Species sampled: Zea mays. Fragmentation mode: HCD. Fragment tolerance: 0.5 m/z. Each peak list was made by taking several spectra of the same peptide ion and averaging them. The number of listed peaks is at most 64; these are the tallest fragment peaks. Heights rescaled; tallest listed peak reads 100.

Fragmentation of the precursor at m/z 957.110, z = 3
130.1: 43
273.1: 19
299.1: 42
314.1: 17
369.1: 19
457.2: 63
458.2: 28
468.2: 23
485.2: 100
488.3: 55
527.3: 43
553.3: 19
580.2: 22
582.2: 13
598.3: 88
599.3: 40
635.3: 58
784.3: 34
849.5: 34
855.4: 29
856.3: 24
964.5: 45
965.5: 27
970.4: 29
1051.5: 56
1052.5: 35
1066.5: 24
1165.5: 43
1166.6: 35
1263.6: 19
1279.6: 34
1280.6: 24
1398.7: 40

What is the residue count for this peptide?
Residues: 25.

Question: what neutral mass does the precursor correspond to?
2868.308 Da; that is (m/z − 1.00728) times 3.

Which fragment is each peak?
488.3 y4
635.3 y5
849.5 y7
964.5 y8
1051.5 y9
1165.5 y10
1279.6 y11
299.1 b3
485.2 b4
598.3 b5
784.3 b6
855.4 b7
970.4 b8
130.1 y1-NH3
468.2 b4-NH3
580.2 b5-H2O
457.2 a4
599.3 b5 isotope
965.5 y8 isotope
1052.5 y9 isotope
1166.6 y10 isotope
1280.6 y11 isotope

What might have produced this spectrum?
SPNWIWADTDDTSTNNSDTLFEVIK
P(correct): 99%

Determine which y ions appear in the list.
y4, y5, y7, y8, y9, y10 and y11.

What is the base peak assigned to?
The identity of the m/z 485.2 peak is b4: the first 4 residues (SPNW), charge 1+.

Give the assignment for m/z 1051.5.
The annotation at m/z 1051.5 is y9, which stands for the last 9 residues (SDTLFEVIK), charge 1+.

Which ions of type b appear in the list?
b3, b4, b5, b6, b7 and b8.